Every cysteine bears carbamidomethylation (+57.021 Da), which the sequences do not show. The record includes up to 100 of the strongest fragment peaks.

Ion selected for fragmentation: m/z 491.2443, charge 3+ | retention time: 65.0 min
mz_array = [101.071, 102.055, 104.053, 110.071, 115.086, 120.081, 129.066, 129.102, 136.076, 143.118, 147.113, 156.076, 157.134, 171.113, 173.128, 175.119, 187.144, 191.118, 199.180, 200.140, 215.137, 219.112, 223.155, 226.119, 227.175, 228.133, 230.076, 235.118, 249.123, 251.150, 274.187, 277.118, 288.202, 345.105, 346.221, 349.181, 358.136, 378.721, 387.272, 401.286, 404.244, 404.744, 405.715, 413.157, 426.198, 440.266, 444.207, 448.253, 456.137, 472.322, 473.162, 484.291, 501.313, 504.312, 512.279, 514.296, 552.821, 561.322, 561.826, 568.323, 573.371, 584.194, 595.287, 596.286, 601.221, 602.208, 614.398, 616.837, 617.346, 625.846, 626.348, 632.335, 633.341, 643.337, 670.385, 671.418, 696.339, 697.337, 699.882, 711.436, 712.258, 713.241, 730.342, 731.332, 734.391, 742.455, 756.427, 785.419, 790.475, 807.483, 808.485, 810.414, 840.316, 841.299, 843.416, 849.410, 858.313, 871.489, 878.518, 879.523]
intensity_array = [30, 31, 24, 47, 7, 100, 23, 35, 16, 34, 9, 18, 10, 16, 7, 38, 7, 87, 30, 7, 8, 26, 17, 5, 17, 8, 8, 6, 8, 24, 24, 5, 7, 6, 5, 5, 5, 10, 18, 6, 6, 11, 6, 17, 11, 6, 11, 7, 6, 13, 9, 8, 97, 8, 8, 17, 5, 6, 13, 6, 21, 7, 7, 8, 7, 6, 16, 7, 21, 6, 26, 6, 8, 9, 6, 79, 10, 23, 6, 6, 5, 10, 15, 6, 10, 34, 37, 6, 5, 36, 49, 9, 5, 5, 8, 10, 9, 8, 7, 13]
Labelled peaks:
| m/z | ion |
|---|---|
| 501.313 | y4 |
| 671.418 | y6 |
| 175.119 | y1 |
| 742.455 | y7 |
| 102.055 | immonium E |
| 101.071 | a2 |
| 274.187 | y2 |
| 129.066 | b2 |
| 387.272 | y3 |
| 614.398 | y5 |
| 713.241 | b7-17 |
| 473.162 | b5 |
| 858.313 | b9 |
| 484.291 | y4-17 |
| 584.194 | b6-17 |
| 601.221 | b6 |
| 345.105 | NDD internal |
| 456.137 | b5-17 |
| 841.299 | b9-17 |
| 840.316 | b9-18 |
| 712.258 | b7-18 |
| 358.136 | b4 |
Plausible peptides: {"GANDDQEAGINIVR": "confident"}
PTMs: none; Intensity explained: 29%; Cleavages seen: 11 of 13; Stretches of unproven order: G1-A2, N3-D4

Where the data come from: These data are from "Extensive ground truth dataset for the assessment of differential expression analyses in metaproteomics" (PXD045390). The digesting enzyme was trypsin. The instrument in this experiment was Orbitrap Exploris 480; ions were fragmented by HCD.